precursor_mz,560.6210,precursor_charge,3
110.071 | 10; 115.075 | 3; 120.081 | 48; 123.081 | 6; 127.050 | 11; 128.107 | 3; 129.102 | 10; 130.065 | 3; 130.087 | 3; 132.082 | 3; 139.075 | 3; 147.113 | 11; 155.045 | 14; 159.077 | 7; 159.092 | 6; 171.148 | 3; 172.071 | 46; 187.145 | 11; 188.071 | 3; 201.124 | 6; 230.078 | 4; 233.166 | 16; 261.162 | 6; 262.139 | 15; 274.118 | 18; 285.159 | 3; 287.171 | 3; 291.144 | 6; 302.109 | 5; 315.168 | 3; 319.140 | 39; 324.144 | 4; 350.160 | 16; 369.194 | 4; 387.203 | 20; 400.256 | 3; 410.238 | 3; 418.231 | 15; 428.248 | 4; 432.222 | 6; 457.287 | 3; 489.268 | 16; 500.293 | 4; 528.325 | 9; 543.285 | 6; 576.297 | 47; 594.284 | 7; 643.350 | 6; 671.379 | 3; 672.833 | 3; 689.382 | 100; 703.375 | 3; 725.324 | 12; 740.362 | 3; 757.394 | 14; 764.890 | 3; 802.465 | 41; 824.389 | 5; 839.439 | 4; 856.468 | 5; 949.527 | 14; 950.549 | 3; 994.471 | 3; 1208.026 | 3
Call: (+26.02)-HWPFMVVNDAGRPK, probability 70%
Peak identities:
ion	m/z
immonium H	110.071
immonium F	120.081
y1-H2O	129.102
y1-NH3	130.087
y1	147.113
immonium W	159.092
b2	350.160
y4	457.287
y5	528.325
b4	594.284
y6	643.350
b5	725.324
y7-NH3	740.362
y7	757.394
b6	824.389
y8-NH3	839.439
y8	856.468

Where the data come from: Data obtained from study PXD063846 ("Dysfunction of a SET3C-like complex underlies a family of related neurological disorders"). Sampled organism(s): Mus musculus. Sample conditions: strain: Flp-In T-REx 293; material: cells; genotype: TBLR1 knockout; treatment: bait: wild-type TBLR1-mCherry. Digestion: trypsin. Fragmentation used: HCD.